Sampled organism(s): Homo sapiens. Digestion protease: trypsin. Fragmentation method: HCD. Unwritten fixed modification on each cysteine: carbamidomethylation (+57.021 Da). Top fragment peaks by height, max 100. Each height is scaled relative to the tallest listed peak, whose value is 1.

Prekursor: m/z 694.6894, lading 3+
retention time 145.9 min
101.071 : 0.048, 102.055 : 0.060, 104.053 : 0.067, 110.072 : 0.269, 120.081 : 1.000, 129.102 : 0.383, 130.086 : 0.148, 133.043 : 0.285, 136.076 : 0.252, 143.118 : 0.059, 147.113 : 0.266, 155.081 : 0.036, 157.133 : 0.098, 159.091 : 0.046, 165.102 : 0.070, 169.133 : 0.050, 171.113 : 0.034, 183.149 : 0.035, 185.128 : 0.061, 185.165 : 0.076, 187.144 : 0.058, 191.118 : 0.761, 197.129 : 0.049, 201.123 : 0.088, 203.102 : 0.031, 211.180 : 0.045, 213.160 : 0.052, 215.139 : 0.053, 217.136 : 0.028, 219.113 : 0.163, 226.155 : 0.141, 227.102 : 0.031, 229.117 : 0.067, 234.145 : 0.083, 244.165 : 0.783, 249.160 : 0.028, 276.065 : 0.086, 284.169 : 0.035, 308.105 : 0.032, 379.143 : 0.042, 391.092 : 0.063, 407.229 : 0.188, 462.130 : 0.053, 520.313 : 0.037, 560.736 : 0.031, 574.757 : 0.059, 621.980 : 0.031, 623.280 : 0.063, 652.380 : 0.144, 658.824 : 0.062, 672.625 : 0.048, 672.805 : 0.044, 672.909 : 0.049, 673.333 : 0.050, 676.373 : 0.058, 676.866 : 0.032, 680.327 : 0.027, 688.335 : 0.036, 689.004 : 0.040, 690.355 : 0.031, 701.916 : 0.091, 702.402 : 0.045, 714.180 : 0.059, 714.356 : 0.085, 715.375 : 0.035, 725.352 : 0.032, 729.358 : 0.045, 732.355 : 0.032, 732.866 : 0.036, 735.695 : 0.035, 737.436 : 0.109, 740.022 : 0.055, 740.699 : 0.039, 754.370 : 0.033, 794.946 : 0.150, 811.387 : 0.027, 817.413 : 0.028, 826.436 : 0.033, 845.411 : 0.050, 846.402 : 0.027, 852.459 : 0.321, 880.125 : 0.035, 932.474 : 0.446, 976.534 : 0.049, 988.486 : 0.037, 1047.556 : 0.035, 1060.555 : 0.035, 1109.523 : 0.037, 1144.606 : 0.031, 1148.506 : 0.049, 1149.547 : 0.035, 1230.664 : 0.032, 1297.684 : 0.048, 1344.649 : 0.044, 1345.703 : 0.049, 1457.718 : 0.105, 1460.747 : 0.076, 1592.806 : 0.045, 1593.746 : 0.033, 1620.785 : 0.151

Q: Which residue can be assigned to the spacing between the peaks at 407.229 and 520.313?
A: The peaks are 113.084 apart, matching leucine or isoleucine (L/I) with residue mass 113.084.

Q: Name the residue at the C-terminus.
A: Lysine, K.

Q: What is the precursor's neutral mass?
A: Take the m/z, subtract 1.00728, multiply what remains by 3, and you get 2081.046 Da.

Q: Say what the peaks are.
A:
m/z 147.113: y1 +K
m/z 244.165: y2 +P
m/z 407.229: y3 +Y
m/z 520.313: y4 +L
m/z 652.380: y11^2+
m/z 701.916: y12^2+ +V
m/z 737.436: y13^2+ +A
m/z 794.946: y14^2+ +D
m/z 852.459: y15^2+ +D
m/z 932.474: y16^2+ +C
m/z 219.113: b2 +AF
m/z 379.143: b3 +C
m/z 129.102: y1-18
m/z 130.086: y1-17
m/z 226.155: y2-18
m/z 191.118: a2
m/z 143.118: AV-28 internal
m/z 169.133: PV-28 internal
m/z 171.113: AV internal
m/z 185.165: VL-28 internal
m/z 197.129: PV internal
m/z 213.160: VL internal
m/z 276.065: CD internal
m/z 308.105: FC internal
m/z 391.092: CDD internal
m/z 462.130: CDDA internal
m/z 120.081: F immonium
m/z 133.043: C(cam) immonium
m/z 136.076: Y immonium

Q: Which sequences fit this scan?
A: AFCDDAVGLRFNPVLYPK - 0.99

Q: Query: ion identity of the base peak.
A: The ion F immonium accounts for m/z 120.081: the immonium ion of phenylalanine.

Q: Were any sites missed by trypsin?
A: Yes: after R10 (1 in all).

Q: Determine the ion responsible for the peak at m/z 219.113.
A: The peak at m/z 219.113 is assigned to b2, which represents the first 2 residues (AF), charge 1+.

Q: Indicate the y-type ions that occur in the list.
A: y1, y2, y3, y4, y11, y12, y13, y14, y15 and y16.